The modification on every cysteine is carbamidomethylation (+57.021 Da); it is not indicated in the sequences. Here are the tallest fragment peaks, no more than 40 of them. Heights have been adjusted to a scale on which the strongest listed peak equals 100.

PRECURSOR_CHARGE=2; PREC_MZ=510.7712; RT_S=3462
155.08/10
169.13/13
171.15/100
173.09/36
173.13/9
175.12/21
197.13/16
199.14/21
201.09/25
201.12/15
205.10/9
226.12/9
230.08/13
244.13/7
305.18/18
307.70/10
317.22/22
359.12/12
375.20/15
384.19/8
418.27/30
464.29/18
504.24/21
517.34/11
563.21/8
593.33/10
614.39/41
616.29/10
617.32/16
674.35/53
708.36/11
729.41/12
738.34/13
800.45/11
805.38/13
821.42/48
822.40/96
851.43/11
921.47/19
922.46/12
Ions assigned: 317.22 [y(3)] | 464.29 [y(4)] | 593.33 [y(5)] | 708.36 [y(6)] | 822.40 [y(7)] | 921.47 [y(8)] | 199.14 [b(2)] | 805.38 [y(7)-NH3] | 171.15 [a(2)] | 359.12 [internal-NDE]
Candidate: VVNDEFGIK
Confidence in the match: 0.70
Other contenders: VVNDEFGLK (0.30)
Observed mass: 1019.528 Da
Likely interfering peptide: VDKDGTIADPVLGTK (3+), giving 305.18 [y(3)] | 418.27 [y(4)] | 517.34 [y(5)] | 614.39 [y(6)] | 616.29 [b(6)] | 729.41 [y(7)] | 800.45 [y(8)]

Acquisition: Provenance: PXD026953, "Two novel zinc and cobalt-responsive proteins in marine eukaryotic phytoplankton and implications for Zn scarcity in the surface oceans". Sample conditions: organism: Thalassiosira pseudonana; strain: CCMP1335; material: whole cells; treatment: cobalt added (no zinc); time: log phase; medium: EDTA-buffered trace metal seawater medium. The digest was prepared with trypsin. The instrument in this experiment was Q Exactive.